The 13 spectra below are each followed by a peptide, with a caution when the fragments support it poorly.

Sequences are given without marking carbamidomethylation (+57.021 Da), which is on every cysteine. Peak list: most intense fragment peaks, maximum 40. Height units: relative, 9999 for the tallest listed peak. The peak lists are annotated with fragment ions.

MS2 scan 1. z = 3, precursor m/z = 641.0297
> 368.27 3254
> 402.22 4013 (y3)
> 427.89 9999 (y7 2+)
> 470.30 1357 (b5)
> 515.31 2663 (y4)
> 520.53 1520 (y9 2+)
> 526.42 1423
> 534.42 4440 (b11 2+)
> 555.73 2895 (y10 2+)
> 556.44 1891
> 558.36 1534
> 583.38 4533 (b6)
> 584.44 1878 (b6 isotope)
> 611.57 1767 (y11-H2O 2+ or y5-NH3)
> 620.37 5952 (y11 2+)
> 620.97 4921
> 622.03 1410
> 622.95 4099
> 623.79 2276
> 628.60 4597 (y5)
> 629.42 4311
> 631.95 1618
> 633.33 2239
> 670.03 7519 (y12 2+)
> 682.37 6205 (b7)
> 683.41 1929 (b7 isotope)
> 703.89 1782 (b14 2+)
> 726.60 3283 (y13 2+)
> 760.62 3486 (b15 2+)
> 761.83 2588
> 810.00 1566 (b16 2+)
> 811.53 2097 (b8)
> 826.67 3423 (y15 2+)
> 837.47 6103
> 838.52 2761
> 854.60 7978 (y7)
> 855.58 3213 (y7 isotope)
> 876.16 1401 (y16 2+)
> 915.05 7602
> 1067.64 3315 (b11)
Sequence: GLVEALVEANAPELLVQR (99%)
Bonds covered: 12 of 17

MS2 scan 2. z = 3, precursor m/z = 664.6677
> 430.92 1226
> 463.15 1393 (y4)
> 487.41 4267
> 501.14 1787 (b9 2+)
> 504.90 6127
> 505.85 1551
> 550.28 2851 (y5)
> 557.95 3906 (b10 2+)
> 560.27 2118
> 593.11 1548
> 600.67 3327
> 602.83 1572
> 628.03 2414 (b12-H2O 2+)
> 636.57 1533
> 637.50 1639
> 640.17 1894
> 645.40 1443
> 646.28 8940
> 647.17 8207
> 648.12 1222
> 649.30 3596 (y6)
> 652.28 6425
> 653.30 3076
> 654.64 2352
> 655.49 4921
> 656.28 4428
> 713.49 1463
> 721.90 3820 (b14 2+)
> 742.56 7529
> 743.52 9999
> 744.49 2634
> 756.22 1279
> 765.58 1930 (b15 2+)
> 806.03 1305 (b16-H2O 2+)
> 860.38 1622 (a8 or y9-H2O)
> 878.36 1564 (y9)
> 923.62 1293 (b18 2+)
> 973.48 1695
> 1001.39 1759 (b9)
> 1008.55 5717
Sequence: DLANGCKEILGTAVSVGCK (90%)
Bonds covered: 6 of 18

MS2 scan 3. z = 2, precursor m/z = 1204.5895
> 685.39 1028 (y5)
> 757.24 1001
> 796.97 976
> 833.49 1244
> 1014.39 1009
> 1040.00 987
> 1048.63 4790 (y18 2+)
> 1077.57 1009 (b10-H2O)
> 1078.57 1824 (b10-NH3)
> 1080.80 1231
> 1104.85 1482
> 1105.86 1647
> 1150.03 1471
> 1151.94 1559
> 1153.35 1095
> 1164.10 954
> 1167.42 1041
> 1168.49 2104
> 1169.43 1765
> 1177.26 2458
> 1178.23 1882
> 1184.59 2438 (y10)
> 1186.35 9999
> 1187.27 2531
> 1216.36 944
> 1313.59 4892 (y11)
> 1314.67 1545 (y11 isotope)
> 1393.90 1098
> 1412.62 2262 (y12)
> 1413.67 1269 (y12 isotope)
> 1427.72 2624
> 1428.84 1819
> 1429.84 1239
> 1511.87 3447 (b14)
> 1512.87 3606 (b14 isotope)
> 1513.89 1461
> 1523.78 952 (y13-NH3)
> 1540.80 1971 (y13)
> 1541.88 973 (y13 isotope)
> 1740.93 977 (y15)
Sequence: QALPEETVQVEGDDVIYMFPK (90%)
Bonds covered: 8 of 20

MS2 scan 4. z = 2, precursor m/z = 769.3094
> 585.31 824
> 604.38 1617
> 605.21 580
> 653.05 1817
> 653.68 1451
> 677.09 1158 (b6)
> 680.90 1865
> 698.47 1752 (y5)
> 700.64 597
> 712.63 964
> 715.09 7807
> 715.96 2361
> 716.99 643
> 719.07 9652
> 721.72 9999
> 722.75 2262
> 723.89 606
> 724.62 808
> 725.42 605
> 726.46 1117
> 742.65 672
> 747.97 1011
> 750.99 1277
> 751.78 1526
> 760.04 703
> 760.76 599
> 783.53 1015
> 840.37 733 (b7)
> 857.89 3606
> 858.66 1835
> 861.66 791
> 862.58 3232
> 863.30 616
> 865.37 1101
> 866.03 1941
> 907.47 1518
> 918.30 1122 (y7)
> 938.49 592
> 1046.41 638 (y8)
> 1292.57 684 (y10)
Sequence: NMDMQGYVEYCK (90%)
Bonds covered: 5 of 11

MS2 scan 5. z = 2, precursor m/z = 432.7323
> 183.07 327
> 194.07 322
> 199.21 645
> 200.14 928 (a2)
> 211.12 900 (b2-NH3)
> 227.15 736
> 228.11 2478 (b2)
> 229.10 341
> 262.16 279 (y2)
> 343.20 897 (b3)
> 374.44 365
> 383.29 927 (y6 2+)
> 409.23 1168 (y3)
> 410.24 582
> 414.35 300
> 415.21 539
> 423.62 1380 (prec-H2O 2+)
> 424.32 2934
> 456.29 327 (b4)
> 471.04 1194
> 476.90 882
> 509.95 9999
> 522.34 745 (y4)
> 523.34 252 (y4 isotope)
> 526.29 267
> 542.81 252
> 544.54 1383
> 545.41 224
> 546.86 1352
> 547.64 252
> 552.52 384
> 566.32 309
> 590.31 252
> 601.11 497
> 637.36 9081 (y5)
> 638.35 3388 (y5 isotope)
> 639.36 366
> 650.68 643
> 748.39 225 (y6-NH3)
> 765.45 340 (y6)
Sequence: VQDIFSR (99%)
Bonds covered: 5 of 6

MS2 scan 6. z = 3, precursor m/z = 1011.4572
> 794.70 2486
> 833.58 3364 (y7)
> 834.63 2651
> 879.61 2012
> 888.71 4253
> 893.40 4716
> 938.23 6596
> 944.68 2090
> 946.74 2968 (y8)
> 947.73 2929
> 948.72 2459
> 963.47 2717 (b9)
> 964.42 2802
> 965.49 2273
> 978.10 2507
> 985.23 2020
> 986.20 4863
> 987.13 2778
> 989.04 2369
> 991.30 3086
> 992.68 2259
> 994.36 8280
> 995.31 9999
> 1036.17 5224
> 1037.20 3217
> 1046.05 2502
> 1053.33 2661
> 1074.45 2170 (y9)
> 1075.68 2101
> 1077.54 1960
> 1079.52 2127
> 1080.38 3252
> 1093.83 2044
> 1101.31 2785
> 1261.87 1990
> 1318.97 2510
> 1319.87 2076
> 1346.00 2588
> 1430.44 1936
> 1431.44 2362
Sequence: LDLTACSSDPSGYCTSGWQLEDMLGLR (60%)

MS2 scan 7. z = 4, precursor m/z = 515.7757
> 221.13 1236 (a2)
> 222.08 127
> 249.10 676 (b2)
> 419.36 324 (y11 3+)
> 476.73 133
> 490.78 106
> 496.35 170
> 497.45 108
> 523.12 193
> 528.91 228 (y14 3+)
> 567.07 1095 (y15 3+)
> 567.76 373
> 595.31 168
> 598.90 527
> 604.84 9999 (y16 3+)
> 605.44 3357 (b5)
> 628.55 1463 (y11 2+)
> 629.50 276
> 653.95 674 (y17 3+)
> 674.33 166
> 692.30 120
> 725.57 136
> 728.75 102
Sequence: TFLDQSLPVKDHYLAQGK (90%)
Bonds covered: 6 of 17

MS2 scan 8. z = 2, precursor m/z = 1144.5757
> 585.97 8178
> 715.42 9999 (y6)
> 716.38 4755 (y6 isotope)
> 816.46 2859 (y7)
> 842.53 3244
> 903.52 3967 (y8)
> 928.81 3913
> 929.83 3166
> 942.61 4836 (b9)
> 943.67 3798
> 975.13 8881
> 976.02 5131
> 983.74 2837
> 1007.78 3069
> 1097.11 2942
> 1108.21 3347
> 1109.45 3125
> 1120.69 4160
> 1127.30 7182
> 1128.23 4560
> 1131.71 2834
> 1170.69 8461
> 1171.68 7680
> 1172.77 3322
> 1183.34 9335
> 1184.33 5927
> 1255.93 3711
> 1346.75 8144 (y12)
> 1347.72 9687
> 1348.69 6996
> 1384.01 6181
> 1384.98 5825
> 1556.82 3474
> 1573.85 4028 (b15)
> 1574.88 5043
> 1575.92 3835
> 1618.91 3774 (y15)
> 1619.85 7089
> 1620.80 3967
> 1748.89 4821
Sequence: KSVLLEGNTPSQMSTPNLDEK (90%)
Bonds covered: 5 of 20

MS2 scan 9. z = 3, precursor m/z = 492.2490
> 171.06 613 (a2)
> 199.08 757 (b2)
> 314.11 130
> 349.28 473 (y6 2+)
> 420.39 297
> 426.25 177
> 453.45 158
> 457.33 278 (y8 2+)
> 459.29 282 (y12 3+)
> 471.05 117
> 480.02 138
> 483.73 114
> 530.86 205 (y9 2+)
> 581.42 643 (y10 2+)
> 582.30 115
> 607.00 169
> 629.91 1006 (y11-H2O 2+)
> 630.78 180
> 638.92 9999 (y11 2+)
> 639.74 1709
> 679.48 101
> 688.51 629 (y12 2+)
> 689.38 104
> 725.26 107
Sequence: VVDTM[Oxidation]TDAPRPTR (99%)
Bonds covered: 6 of 12

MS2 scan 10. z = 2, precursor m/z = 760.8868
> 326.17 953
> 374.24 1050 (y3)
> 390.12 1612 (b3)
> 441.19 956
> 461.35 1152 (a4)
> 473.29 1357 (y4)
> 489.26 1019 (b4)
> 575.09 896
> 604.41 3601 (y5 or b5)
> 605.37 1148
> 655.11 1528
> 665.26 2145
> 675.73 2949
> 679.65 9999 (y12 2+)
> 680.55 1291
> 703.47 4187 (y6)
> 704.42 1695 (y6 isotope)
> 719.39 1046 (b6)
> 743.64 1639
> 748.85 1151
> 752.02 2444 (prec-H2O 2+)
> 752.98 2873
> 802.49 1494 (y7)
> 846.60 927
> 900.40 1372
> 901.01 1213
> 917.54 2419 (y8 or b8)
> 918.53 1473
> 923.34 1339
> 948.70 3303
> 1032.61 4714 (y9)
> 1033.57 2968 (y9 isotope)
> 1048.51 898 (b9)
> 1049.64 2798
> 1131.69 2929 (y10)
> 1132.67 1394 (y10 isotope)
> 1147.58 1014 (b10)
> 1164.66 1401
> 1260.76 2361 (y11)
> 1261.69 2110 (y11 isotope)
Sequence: YPEVDDVVMVQVK (99%)
Bonds covered: 8 of 12

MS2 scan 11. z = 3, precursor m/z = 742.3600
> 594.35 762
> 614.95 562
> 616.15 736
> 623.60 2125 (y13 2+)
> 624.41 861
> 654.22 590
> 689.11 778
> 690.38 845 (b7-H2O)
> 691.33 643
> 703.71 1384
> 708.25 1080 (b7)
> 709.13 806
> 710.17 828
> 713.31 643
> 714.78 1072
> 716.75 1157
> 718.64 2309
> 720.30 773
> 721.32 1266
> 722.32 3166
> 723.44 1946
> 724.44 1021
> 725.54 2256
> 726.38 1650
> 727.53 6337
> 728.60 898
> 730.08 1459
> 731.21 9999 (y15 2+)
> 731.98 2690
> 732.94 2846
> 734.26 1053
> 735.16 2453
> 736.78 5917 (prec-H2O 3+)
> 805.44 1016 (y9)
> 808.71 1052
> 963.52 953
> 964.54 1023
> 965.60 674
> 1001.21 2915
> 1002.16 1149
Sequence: QPAASRPGSQPQSQGPGASSSSR (90%)
Bonds covered: 4 of 22

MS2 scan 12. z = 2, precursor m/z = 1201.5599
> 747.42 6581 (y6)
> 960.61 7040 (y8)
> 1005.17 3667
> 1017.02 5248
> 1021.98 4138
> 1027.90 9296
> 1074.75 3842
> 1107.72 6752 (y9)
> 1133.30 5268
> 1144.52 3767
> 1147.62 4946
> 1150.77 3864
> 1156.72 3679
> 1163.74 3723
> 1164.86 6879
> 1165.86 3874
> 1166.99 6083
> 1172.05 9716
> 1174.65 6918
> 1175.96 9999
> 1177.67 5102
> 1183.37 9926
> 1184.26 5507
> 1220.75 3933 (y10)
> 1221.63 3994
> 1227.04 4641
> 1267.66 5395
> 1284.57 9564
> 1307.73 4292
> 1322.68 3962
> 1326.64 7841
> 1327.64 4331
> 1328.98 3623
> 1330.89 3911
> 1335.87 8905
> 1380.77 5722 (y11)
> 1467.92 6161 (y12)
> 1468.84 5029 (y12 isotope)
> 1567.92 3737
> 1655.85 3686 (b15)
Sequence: GAEDTSTCLSCLFNVLLDVCK (90%)
Bonds covered: 6 of 20

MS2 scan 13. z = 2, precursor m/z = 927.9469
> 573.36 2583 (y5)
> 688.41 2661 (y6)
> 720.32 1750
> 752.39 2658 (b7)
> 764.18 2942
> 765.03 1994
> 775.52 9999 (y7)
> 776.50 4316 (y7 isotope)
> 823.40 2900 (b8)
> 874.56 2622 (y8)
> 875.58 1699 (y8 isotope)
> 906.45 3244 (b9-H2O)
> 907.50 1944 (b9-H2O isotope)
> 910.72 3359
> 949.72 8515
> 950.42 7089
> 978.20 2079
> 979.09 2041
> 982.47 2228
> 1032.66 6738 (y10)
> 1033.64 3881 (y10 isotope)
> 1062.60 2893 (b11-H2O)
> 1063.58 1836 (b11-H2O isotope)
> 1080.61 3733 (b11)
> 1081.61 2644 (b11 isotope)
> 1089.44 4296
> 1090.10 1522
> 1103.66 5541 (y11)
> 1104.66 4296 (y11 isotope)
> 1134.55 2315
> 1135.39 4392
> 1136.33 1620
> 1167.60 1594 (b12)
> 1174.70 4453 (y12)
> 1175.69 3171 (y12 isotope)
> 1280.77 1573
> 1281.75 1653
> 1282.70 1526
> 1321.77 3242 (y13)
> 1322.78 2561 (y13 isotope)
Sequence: GDDVFFAATGVSDGDLLR (90%)
Bonds covered: 8 of 17

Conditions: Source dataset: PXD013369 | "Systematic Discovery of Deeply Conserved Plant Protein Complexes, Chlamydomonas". The biological material was derived from Chlamydomonas reinhardtii. Co-fractionation mass spectrometry (CF-MS) of Chlamydomonas reinhardtii native protein extracts, used to find conserved plant protein complexes. Whole-organism extract of strain UTEX 90 was separated by size exclusion and by ion exchange chromatography. An attempted nuclear extract of the cell-wall-less strain UTEX 2337 was separated by size exclusion. Each fraction was analysed by LC-MS/MS. Digestion was done with trypsin. Fragment masses are of low resolution, good to about 0.5 m/z.